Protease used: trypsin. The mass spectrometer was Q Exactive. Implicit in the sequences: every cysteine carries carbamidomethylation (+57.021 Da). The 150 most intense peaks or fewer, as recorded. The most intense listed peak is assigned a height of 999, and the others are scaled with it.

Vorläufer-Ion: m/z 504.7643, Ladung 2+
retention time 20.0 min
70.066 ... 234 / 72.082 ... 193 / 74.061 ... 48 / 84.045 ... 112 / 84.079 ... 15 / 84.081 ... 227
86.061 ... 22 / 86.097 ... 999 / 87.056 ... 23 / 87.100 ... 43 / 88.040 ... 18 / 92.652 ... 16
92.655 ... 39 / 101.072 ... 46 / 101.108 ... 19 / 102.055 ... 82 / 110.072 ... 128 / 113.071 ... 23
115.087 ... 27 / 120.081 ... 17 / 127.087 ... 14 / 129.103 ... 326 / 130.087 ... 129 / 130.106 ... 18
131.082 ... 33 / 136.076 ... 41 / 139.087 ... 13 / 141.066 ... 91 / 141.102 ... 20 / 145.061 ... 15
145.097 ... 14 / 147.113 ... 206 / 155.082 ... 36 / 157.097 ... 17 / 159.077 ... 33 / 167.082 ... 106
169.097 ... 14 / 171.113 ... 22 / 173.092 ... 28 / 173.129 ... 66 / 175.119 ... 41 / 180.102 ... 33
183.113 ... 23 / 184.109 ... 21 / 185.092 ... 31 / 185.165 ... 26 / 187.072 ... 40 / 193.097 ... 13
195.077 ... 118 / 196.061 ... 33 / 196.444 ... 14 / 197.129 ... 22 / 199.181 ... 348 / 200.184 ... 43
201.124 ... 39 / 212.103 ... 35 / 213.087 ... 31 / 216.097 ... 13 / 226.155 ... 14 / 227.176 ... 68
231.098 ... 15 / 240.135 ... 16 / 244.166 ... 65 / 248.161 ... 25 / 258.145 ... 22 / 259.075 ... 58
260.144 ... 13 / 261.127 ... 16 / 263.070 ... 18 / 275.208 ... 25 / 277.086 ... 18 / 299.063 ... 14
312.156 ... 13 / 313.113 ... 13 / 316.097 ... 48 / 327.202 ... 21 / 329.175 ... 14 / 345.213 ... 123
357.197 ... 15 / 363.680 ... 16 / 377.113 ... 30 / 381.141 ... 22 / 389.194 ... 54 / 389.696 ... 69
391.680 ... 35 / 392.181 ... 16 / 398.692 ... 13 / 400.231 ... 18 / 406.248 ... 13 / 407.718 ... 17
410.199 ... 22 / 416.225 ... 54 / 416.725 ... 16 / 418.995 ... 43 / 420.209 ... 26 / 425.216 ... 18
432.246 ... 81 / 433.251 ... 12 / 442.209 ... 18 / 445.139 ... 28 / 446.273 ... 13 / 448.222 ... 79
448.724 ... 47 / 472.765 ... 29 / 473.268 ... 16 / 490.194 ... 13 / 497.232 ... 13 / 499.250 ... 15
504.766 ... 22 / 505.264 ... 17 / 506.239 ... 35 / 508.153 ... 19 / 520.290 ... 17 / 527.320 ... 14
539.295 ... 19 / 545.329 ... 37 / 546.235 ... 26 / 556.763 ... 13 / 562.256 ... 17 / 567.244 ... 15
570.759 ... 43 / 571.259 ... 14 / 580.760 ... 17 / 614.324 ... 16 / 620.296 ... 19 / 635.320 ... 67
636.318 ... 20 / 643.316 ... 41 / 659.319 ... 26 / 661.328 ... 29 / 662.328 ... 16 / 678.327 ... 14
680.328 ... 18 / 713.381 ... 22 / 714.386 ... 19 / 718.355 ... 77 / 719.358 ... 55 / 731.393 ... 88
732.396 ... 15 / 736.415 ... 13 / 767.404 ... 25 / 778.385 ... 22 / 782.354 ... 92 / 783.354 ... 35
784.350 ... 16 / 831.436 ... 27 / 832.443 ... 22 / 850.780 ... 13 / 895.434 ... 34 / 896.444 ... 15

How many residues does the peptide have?
8 residues in total.

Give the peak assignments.
147.113 → y1
275.208 → y2
406.248 → y3
520.290 → y4
635.320 → y5
782.354 → y6
391.680 → y6^2
895.434 → y7
448.222 → y7^2
227.176 → b2
129.103 → y1-H2O
130.087 → y1-NH3
718.355 → y6-CH4SO
831.436 → y7-CH4SO
416.225 → y7-CH4SO^2
199.181 → a2
472.765 → parent-CH4SO^2
504.766 → parent^2
377.113 → internal M(ox)DN
490.194 → internal LM(ox)DN
508.153 → internal M(ox)DNM
84.081 → imm K-NH3
86.097 → imm L/I
87.056 → imm N
88.040 → imm D
101.108 → imm K
87.100 → imm L/I M+1
130.106 → y1-H2O M+1
200.184 → a2 M+1
392.181 → y6^2 M+1
416.725 → y7-CH4SO^2 M+1
448.724 → y7^2 M+1
473.268 → parent-CH4SO^2 M+1
505.264 → parent^2 M+1
636.318 → y5 M+1
719.358 → y6-CH4SO M+1
783.354 → y6 M+1
784.350 → y6 M+2
832.443 → y7-CH4SO M+1
896.444 → y7 M+1

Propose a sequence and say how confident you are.
1. ILM(ox)DNMKK [firm]

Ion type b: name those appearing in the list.
b2.